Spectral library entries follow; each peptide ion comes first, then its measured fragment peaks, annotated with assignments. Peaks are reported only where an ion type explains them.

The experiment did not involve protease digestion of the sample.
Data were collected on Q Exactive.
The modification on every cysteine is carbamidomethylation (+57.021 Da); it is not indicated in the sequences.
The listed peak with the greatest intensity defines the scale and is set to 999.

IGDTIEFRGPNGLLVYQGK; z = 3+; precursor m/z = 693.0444
143.118 (146) a2
171.113 (240) b2
187.144 (228) int. TI-CO
197.129 (150) int. TI-H2O
204.134 (673) y2
215.139 (688) int. TI
217.082 (179) int. DT
274.103 (160) int. GDT
286.139 (175) b3
292.130 (227) int. YQ
314.183 (262) y3-H2O
332.194 (323) y3
369.177 (321) b4-H2O
387.187 (360) b4
495.256 (808) y4
594.325 (239) y5
707.409 (236) y6
724.906 (324) y13++
789.428 (999) y14++
974.005 (334) y18-NH3++
982.517 (937) y18++
Confidence in the match: 99%

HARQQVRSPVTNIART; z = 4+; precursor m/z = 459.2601
185.092 (89) int. SP
209.104 (88) b2
321.847 (209) b8+++
347.204 (999) y3
348.177 (98) b3-NH3
354.197 (113) b9+++
365.205 (64) b3
429.742 (110) b7-H2O++
455.003 (369) precursor-NH3++++
473.753 (283) b8-NH3++
484.265 (68) int. ARQQ
557.302 (91) y5-NH3
566.326 (669) y15+++
574.331 (489) y5
580.325 (520) b10++
621.845 (265) b11-H2O++
630.851 (209) b11++
658.352 (99) y6-NH3
675.380 (406) y6
687.872 (517) b12++
Confidence in the match: 99%

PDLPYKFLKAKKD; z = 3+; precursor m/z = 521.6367
185.092 (322) a2
200.140 (94) int. KA
213.087 (999) b2
233.129 (258) int. PY-CO
257.197 (45) int. KK
261.123 (140) int. PY
262.140 (282) y2
292.166 (55) int. YK
326.171 (221) b3
328.235 (54) int. KAK
389.219 (170) int. PYK
425.264 (47) y7++
456.327 (40) int. KAKK
460.292 (48) int. FLKA
461.272 (117) y4
515.633 (40) precursor-H2O+++
536.288 (55) int. PYKF
570.843 (124) y9++
586.286 (42) b5
589.368 (218) y5
619.370 (459) y10++
649.367 (47) int. PYKFL
666.906 (42) y11-H2O++
675.913 (288) y11++
702.452 (129) y6
733.423 (147) y12++
849.519 (324) y7
977.604 (178) y8
1140.674 (55) y9
1237.728 (52) y10
Confidence in the match: 99%